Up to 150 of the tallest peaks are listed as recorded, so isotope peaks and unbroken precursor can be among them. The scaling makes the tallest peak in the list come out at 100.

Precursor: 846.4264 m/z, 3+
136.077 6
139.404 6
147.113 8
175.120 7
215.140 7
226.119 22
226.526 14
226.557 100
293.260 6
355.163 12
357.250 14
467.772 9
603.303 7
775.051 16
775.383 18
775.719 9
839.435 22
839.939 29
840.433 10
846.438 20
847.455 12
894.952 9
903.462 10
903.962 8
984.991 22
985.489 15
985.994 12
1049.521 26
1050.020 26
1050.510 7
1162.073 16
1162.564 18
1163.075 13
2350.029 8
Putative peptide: LTPQEYQGSTSSPLDFQVIRDR
Reliability: very likely, 90%
Chemical formula: C110H173N31O38
Calculated mass: 2536.2558 Da
Precursor error: +0.6 ppm
Measured neutral mass: 2536.257 Da
Residues the ladder does not order: L1-T2, P3-Q4, G8-D21
Fragment matches:
* 136.077 = Imm-Y
* 175.120 = y1
* 215.140 = b2
* 355.163 = int PQE
* 775.051 = y20+++
* 775.383 = y20+++ iso1
* 775.719 = y20+++ iso2
* 839.435 = y15++
* 839.939 = y15++ iso1
* 894.952 = y16-NH3++
* 903.462 = y16++
* 903.962 = y16++ iso1
* 984.991 = y17++
* 985.489 = y17++ iso1
* 985.994 = y17++ iso2
* 1049.521 = y18++
* 1050.020 = y18++ iso1
* 1162.073 = y20++

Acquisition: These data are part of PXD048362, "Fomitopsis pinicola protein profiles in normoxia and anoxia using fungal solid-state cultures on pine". Sample organism: Fomitopsis pinicola. Proteolytic enzyme: trypsin. Spectra from Orbitrap Exploris 480.